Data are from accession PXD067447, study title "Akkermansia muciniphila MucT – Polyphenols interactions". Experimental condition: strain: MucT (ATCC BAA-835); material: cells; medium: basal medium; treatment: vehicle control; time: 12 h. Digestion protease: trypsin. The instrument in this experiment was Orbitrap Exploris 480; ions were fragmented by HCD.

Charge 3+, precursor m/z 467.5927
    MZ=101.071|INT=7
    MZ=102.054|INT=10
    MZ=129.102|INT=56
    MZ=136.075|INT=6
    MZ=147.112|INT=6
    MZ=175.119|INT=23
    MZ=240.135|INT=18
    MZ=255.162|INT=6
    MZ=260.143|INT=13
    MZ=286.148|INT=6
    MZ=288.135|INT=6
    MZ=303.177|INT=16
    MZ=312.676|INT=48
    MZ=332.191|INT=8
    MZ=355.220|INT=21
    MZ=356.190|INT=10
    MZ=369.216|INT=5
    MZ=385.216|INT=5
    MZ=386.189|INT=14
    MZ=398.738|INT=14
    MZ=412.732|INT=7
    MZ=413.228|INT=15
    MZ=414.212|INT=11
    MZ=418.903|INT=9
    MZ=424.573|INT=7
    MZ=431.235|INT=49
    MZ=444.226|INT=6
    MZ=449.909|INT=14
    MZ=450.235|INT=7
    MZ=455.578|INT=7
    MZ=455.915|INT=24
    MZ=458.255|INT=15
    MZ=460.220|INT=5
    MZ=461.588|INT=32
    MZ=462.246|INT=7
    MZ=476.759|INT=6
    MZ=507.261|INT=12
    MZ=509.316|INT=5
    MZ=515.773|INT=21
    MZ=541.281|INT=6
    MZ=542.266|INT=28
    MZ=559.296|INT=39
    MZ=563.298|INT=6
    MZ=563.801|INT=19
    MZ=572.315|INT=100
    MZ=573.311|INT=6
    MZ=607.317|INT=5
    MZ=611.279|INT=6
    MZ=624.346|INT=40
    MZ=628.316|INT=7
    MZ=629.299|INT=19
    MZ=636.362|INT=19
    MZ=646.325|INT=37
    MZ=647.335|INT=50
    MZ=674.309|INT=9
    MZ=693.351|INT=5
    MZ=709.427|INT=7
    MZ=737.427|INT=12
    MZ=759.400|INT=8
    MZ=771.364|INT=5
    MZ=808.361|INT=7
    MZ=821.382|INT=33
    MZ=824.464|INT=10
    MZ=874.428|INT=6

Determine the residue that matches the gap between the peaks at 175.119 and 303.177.
Measured gap 128.058 versus residue mass 128.059: a match to glutamine (Q).

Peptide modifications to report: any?
No modifications to list.

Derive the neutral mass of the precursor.
1399.756 Da, obtained as 3 × (m/z − 1.00728).

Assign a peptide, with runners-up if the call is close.
EKIRDLSQQQR 0.99

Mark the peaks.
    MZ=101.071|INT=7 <immonium Q>
    MZ=102.054|INT=10 <a1>
    MZ=129.102|INT=56 <unassigned>
    MZ=136.075|INT=6 <unassigned>
    MZ=147.112|INT=6 <unassigned>
    MZ=175.119|INT=23 <y1>
    MZ=240.135|INT=18 <b2-H2O>
    MZ=255.162|INT=6 <b4-H2O 2+>
    MZ=260.143|INT=13 <unassigned>
    MZ=286.148|INT=6 <y2-NH3>
    MZ=288.135|INT=6 <unassigned>
    MZ=303.177|INT=16 <y2>
    MZ=312.676|INT=48 <b5-H2O 2+>
    MZ=332.191|INT=8 <unassigned>
    MZ=355.220|INT=21 <unassigned>
    MZ=356.190|INT=10 <unassigned>
    MZ=369.216|INT=5 <b6-H2O 2+>
    MZ=385.216|INT=5 <internal IRD>
    MZ=386.189|INT=14 <unassigned>
    MZ=398.738|INT=14 <unassigned>
    MZ=412.732|INT=7 <b7-H2O 2+>
    MZ=413.228|INT=15 <b7-NH3 2+>
    MZ=414.212|INT=11 <y3-NH3>
    MZ=418.903|INT=9 <unassigned>
    MZ=424.573|INT=7 <unassigned>
    MZ=431.235|INT=49 <y3>
    MZ=444.226|INT=6 <unassigned>
    MZ=449.909|INT=14 <unassigned>
    MZ=450.235|INT=7 <unassigned>
    MZ=455.578|INT=7 <unassigned>
    MZ=455.915|INT=24 <unassigned>
    MZ=458.255|INT=15 <unassigned>
    MZ=460.220|INT=5 <unassigned>
    MZ=461.588|INT=32 <precursor-H2O 3+>
    MZ=462.246|INT=7 <unassigned>
    MZ=476.759|INT=6 <b8-H2O 2+>
    MZ=507.261|INT=12 <y8-NH3 2+>
    MZ=509.316|INT=5 <b4-H2O>
    MZ=515.773|INT=21 <y8 2+>
    MZ=541.281|INT=6 <b9-NH3 2+>
    MZ=542.266|INT=28 <y4-NH3>
    MZ=559.296|INT=39 <y4>
    MZ=563.298|INT=6 <unassigned>
    MZ=563.801|INT=19 <y9-NH3 2+>
    MZ=572.315|INT=100 <y9 2+>
    MZ=573.311|INT=6 <unassigned>
    MZ=607.317|INT=5 <unassigned>
    MZ=611.279|INT=6 <unassigned>
    MZ=624.346|INT=40 <b5-H2O>
    MZ=628.316|INT=7 <y5-H2O>
    MZ=629.299|INT=19 <y5-NH3>
    MZ=636.362|INT=19 <y10 2+>
    MZ=646.325|INT=37 <y5>
    MZ=647.335|INT=50 <unassigned>
    MZ=674.309|INT=9 <unassigned>
    MZ=693.351|INT=5 <unassigned>
    MZ=709.427|INT=7 <unassigned>
    MZ=737.427|INT=12 <b6-H2O>
    MZ=759.400|INT=8 <unassigned>
    MZ=771.364|INT=5 <unassigned>
    MZ=808.361|INT=7 <unassigned>
    MZ=821.382|INT=33 <unassigned>
    MZ=824.464|INT=10 <b7-H2O>
    MZ=874.428|INT=6 <unassigned>

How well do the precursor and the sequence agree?
Calculated m/z: 467.5917; error: +2.2 ppm.

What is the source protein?
Uncharacterized protein (Amuc_1149, B2UR90), residues 28 to 38.